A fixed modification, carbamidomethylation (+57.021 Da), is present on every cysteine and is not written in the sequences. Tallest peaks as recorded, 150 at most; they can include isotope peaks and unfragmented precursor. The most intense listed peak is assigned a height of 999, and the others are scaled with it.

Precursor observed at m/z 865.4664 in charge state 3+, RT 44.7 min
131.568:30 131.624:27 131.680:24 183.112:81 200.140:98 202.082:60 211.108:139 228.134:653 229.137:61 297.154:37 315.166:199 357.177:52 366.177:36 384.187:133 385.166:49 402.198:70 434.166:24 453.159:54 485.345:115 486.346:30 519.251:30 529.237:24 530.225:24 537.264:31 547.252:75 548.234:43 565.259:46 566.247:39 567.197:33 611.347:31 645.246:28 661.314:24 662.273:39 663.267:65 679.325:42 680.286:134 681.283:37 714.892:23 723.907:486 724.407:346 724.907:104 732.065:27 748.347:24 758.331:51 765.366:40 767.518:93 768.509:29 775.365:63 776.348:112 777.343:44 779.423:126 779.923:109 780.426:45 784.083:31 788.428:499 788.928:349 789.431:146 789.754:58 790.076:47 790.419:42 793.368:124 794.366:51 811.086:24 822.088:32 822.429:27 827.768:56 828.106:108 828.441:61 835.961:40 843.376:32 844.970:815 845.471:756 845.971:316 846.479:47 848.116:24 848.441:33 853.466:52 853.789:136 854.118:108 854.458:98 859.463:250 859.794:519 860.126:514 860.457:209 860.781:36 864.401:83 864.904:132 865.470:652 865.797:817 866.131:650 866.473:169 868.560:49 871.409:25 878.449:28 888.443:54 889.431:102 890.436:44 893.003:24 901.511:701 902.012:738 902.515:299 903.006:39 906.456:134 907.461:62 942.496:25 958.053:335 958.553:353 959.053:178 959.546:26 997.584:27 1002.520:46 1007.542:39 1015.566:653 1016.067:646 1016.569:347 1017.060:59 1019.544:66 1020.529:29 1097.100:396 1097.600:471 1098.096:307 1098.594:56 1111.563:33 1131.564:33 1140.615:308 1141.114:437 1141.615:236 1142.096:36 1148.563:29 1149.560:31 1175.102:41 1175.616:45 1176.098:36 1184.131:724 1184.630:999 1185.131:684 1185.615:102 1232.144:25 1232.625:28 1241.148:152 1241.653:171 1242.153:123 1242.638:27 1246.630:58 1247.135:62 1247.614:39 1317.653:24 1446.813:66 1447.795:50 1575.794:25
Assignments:
y4	485.345
y7	767.518
y8	868.560
y11^2	611.347
y13	1446.813
y13^2	723.907
y14^2	788.428
y15^2	844.970
y16^2	901.511
y17^2	958.053
y18^2	1015.566
y19^2	1097.100
y20^2	1140.615
y21^2	1184.131
y21^3	789.754
y22^2	1241.148
y22^3	827.768
b2	228.134
b3	315.166
b4	402.198
b5	565.259
b6	680.286
b7	793.368
b8	906.456
b9	1019.544
y14-H2O^2	779.423
y15-H2O^2	835.961
y16-NH3^2	893.003
y22-H2O^2	1232.144
b2-NH3	211.108
b3-H2O	297.154
b4-H2O	384.187
b5-H2O	547.252
b5-NH3	548.234
b6-H2O	662.273
b6-NH3	663.267
b7-H2O	775.365
b7-NH3	776.348
b8-H2O	888.443
b8-NH3	889.431
b9-NH3	1002.520
b10-NH3	1131.564
a2	200.140
a5	537.264
p-H2O^3	859.463
p-NH3^3	859.794
p^3	865.470
int NS	202.082
int SSYD	453.159
b2 isotope	229.137
y4 isotope	486.346
y13^2 isotope	724.407
y13^2 2nd isotope	724.907
y14-H2O^2 isotope	779.923
y14-H2O^2 2nd isotope	780.426
y14^2 isotope	788.928
y14^2 2nd isotope	789.431
b7 isotope	794.366
y22^3 isotope	828.106
y22^3 2nd isotope	828.441
y15^2 isotope	845.471
y15^2 2nd isotope	845.971
y15^2 3rd isotope	846.479
p-NH3^3 isotope	860.126
p-NH3^3 2nd isotope	860.457
p^3 isotope	865.797
p^3 2nd isotope	866.131
p^3 3rd isotope	866.473
b8-NH3 isotope	890.436
y16^2 isotope	902.012
y16^2 2nd isotope	902.515
b8 isotope	907.461
y17^2 isotope	958.553
y17^2 2nd isotope	959.053
y17^2 3rd isotope	959.546
y18^2 isotope	1016.067
y18^2 2nd isotope	1016.569
y19^2 isotope	1097.600
y19^2 2nd isotope	1098.096
y19^2 3rd isotope	1098.594
y20^2 isotope	1141.114
y20^2 2nd isotope	1141.615
y21^2 isotope	1184.630
y21^2 2nd isotope	1185.131
y22^2 isotope	1241.653
y22^2 2nd isotope	1242.153
Peptide candidates:
1. LNSSYDLLIEPQSHETPGKPLKK, 99%
Chemical formula: C116H188N30O37 | Cleavages seen: 14 of 22 | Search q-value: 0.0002 | From protein: Pre-mRNA-splicing factor ATP-dependent RNA helicase-like protein cdc28 (cdc28, Q10752) | Residues: 93-115 | Organism: Schizosaccharomyces pombe | Order not fixed by the main ion series: P11-Q12, S13-E15, P17-K19, P20-K23

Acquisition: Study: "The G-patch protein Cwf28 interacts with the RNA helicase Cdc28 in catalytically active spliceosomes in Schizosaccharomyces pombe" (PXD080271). Derived from Schizosaccharomyces pombe. Recorded for this sample: strain: h- cwf28-TAP::KanMX4; genotype: Cwf28 C-terminally TAP-tagged; material: tandem affinity purification eluate from cells; treatment: bait: Cwf28-TAP; medium: YE + 5S, 32 °C; extract: tandem affinity purification, tryptic digest. The digest was prepared with trypsin. The mass spectrometer used was LTQ Orbitrap Elite, with HCD as the fragmentation method.